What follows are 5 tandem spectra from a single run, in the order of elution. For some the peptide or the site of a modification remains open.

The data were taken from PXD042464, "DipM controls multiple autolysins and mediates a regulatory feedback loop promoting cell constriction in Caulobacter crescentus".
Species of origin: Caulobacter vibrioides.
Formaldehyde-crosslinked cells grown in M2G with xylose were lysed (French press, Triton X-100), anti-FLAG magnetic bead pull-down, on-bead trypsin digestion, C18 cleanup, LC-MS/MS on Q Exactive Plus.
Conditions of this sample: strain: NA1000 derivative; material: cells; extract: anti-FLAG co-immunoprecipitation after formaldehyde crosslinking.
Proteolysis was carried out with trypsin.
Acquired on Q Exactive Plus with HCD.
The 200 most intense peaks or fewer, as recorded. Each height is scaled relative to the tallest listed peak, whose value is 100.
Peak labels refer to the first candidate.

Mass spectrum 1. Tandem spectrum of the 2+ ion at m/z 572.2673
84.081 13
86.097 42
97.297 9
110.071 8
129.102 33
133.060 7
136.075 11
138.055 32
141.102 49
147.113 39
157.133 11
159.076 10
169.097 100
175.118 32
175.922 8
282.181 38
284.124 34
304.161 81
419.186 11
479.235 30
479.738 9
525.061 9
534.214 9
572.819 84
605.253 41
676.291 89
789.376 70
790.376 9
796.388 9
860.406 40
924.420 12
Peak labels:
ion	m/z
y1 +R	175.118
y2 +E	304.161
y3 +D	419.186
y4 +D	534.214
y5 +A	605.253
y6 +A	676.291
y7 +L	789.376
y8 +A	860.406
y9^2 +P	479.235
b3 +ADP	284.124
a2	159.076
int. PA-CO	141.102
int. PA	169.097
int. PAL	282.181
imm(L/I)	86.097
y9^2 iso1	479.738
y7 iso1	790.376
Leading candidate: ADPALAADDER
Match probability: 0.99
Modifications: none
Formula: C46H74N14O20
Taxon: Caulobacter vibrioides

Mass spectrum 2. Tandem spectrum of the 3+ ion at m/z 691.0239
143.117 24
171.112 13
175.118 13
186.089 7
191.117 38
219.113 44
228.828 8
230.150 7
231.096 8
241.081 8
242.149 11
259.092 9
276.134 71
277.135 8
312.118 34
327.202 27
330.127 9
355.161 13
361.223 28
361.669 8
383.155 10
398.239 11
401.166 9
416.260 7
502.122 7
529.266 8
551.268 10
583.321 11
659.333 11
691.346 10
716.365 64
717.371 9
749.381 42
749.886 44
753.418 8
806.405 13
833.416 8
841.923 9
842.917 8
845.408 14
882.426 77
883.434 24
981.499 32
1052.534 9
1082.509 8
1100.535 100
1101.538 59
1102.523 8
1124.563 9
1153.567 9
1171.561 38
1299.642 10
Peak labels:
ion	m/z
y1 +R	175.118
y3 +LQ	416.260
y7	716.365
y8 +E	845.408
y11 +PGT	1100.535
y12 +A	1171.561
y15^2 +PTK	749.381
y16^2 +N	806.405
y17^2 +A	841.923
b2 +FA	219.113
b3 +G	276.134
y11-H2O	1082.509
y17-NH3^2	833.416
a2	191.117
int. GI-CO	143.117
int. GI	171.112
int. TK	230.150
int. TE	231.096
int. LQ	242.149
int. PTK	327.202
int. PTKA	398.239
b3 iso1	277.135
y7 iso1	717.371
y15^2 iso1	749.886
y11 iso1	1101.538
Leading candidate: FAGIANPTKAPGTEGGGELQR
Match probability: 0.99
Modifications: none
Formula: C89H143N27O30
Taxon: Caulobacter vibrioides

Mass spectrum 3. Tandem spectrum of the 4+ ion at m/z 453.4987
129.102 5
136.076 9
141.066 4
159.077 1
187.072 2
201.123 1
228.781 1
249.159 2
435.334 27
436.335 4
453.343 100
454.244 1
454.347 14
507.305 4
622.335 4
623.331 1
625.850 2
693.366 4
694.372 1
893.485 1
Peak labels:
ion	m/z
y4	507.305
y5 +D	622.335
y6 +A	693.366
y8 +SL	893.485
b2 +AD	187.072
y1-H2O	129.102
a2	159.077
imm(Y)	136.076
y6 iso1	694.372
Leading candidate: ADYIVKDISLADFGRK
Match probability: 0.90
Modifications: none
Formula: C82H131N21O25
Taxon: Caulobacter vibrioides

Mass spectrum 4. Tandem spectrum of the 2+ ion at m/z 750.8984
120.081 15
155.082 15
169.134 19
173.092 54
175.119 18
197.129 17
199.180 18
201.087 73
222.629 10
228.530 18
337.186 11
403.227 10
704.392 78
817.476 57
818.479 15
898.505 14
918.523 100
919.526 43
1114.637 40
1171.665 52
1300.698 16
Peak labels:
ion	m/z
y1 +R	175.119
y3 +VE	403.227
y6 +STL	704.392
y7 +L	817.476
y8 +T	918.523
y10 +PV	1114.637
y11 +G	1171.665
y12 +E	1300.698
b2 +AE	201.087
a2	173.092
int. GP	155.082
int. PV-CO	169.134
int. PV	197.129
y7 iso1	818.479
y8 iso1	919.526
Leading candidate: AEEGPVTLSTLVER
Match probability: 0.99
Modifications: none
Formula: C64H109N17O24
Taxon: Caulobacter vibrioides

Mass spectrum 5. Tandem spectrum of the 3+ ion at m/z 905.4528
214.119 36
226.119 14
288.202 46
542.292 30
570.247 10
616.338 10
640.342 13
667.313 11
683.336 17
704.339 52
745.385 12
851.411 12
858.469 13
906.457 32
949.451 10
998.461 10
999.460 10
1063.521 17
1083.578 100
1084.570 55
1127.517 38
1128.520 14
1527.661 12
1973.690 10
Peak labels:
ion	m/z
y2 +LR	288.202
y5 +QEA	616.338
y6 +E	745.385
y7 +I	858.469
y9 +PQ	1083.578
y9^2	542.292
b9	949.451
int. QP	226.119
int. PTQEN	570.247
int. PTQENL	683.336
Leading candidate: LLM[Oxidation]ATSGMQPTQENLPQIEQEALR
Match probability: 0.50
Close rivals: LLMATSGM[Oxidation]QPTQENLPQIEQEALR (0.40)
The doubt is over which residue is modified.
Taxon: Caulobacter vibrioides